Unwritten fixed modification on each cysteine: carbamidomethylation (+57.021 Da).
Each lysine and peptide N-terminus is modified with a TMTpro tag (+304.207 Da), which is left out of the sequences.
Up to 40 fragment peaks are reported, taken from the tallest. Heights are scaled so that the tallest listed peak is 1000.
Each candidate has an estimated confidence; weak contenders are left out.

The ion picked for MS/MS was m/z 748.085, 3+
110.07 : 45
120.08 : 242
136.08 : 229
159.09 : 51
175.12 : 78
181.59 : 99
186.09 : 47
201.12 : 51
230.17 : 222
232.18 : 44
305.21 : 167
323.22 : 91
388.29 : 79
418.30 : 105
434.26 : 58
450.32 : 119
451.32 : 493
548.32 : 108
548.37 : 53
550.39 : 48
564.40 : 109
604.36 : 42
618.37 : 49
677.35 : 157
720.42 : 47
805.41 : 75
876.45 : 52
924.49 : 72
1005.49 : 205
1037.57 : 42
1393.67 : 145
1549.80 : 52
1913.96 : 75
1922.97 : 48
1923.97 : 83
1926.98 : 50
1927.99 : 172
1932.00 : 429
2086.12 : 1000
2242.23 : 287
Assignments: 451.32 is y1, 564.40 is y2, 924.49 is b7, 1037.57 is b8, 1549.80 is b12, 2242.23 is p, 186.09 is GGA internal, 120.08 is immonium F, 136.08 is immonium Y, 305.21 is tag ion
Candidates, best first:
1) GMGGAFVLVLYDEIK plus a sodium ion in place of a proton (+21.982 Da), site not determined	tentative
Observed mass: 2241.233 Da

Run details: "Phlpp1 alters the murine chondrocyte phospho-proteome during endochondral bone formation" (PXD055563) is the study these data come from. The specimen is from Mus musculus. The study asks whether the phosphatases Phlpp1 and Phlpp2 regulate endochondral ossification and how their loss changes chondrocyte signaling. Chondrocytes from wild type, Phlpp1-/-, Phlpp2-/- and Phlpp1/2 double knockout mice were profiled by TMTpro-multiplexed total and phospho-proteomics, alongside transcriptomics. Recorded for this sample: material: chondrocytes; extract: total protein (unenriched); fraction: 03. Protein cleavage by trypsin. MS instrument: Orbitrap Fusion Lumos.